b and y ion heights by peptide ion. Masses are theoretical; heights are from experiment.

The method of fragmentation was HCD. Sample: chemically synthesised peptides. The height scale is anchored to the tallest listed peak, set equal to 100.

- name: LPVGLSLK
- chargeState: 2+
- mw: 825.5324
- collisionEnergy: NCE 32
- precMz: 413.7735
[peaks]
- (147.11,16%) y1
- (211.14,13%) b2
- (260.20,8%) y2
- (308.71,1%) y6++
- (310.21,1%) b3
- (347.23,15%) y3
- (357.23,100%) y7++
- (367.23,7%) b4
- (460.31,4%) y4
- (480.32,1%) b5
- (517.33,76%) y5
- (567.35,3%) b6
- (616.40,62%) y6
- (713.46,41%) y7

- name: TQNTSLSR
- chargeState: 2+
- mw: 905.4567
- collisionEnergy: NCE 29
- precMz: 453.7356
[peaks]
- (175.12,8%) y1
- (230.11,41%) b2
- (262.15,9%) y2
- (344.16,2%) b3
- (375.24,6%) y3
- (462.27,13%) y4
- (563.31,21%) y5
- (677.36,100%) y6

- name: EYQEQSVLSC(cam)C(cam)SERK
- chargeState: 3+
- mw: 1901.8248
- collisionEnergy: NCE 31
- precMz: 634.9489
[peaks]
- (147.11,23%) y1
- (293.11,8%) b2
- (303.21,18%) y2
- (340.16,3%) y5++
- (420.18,16%) y6++
- (421.17,8%) b3
- (432.26,4%) y3
- (463.69,44%) y7++
- (519.29,13%) y4
- (520.24,67%) y8++
- (550.21,2%) b4
- (569.77,26%) y9++
- (613.29,86%) y10++
- (677.32,44%) y11++
- (679.32,27%) y5
- (741.84,64%) y12++
- (805.87,28%) y13++
- (839.35,31%) y6
- (926.38,100%) y7
- (1039.47,63%) y8
- (1138.53,14%) y9
- (1225.57,21%) y10
- (1353.62,5%) y11

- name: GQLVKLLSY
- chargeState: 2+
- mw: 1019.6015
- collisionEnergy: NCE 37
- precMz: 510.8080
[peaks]
- (182.08,66%) y1
- (186.09,100%) b2
- (269.11,49%) y2
- (299.17,34%) b3
- (382.20,4%) y3
- (398.24,8%) b4
- (495.28,2%) y4
- (526.33,2%) b5
- (623.38,26%) y5
- (639.42,14%) b6
- (722.44,15%) y6
- (752.50,5%) b7
- (835.53,5%) y7
- (839.53,1%) b8

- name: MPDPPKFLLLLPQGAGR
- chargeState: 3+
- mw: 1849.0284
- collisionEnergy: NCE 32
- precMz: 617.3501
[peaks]
- (175.12,6%) y1
- (229.10,2%) b2
- (293.16,31%) y6++
- (303.18,2%) y3
- (344.13,6%) b3
- (349.70,4%) y7++
- (360.20,9%) y4
- (463.74,3%) b8++
- (488.26,8%) y5
- (520.29,7%) b9++
- (538.23,2%) b5
- (576.83,6%) b10++
- (585.31,100%) y6
- (633.37,3%) b11++
- (666.33,2%) b6
- (698.39,14%) y7
- (753.96,8%) y14++
- (774.44,2%) b14++
- (811.47,9%) y15++
- (811.48,9%) y8
- (860.00,1%) y16++
- (924.56,4%) y9
- (926.48,4%) b8
- (1039.56,10%) b9
- (1152.65,11%) b10
- (1265.73,4%) b11

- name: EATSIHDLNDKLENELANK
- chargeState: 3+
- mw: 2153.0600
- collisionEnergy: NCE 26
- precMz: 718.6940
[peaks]
- (147.11,12%) y1
- (201.09,18%) b2
- (261.16,19%) y2
- (302.13,7%) b3
- (332.19,12%) y3
- (389.17,5%) b4
- (445.28,10%) y4
- (465.75,6%) y8++
- (502.25,4%) b5
- (529.80,18%) y9++
- (574.32,4%) y5
- (587.31,4%) y10++
- (612.80,6%) b11++
- (639.31,8%) b6
- (644.33,6%) y11++
- (669.34,16%) b12++
- (688.36,21%) y6
- (700.87,27%) y12++
- (733.86,11%) b13++
- (754.34,9%) b7
- (758.39,30%) y13++
- (790.88,3%) b14++
- (817.41,35%) y7
- (826.92,100%) y14++
- (855.40,7%) b15++
- (867.42,5%) b8
- (883.46,22%) y15++
- (911.94,5%) b16++
- (926.97,36%) y16++
- (930.49,32%) y8
- (947.46,13%) b17++
- (977.50,46%) y17++
- (981.46,4%) b9
- (1004.48,7%) b18++
- (1013.02,1%) y18++
- (1096.49,11%) b10
- (1224.59,3%) b11

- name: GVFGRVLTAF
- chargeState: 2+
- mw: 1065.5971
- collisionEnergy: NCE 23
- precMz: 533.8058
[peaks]
- (157.10,31%) b2
- (166.09,96%) y1
- (237.12,79%) y2
- (259.15,5%) b5++
- (304.17,8%) b3
- (338.17,42%) y3
- (361.19,1%) b4
- (365.22,2%) b7++
- (415.75,13%) b8++
- (451.27,35%) b9++
- (455.76,91%) y8++
- (505.30,2%) y9++
- (517.29,5%) b5
- (550.32,2%) y5
- (616.36,12%) b6
- (706.42,3%) y6
- (729.44,86%) b7
- (763.45,42%) y7
- (830.49,89%) b8
- (901.53,90%) b9
- (910.51,100%) y8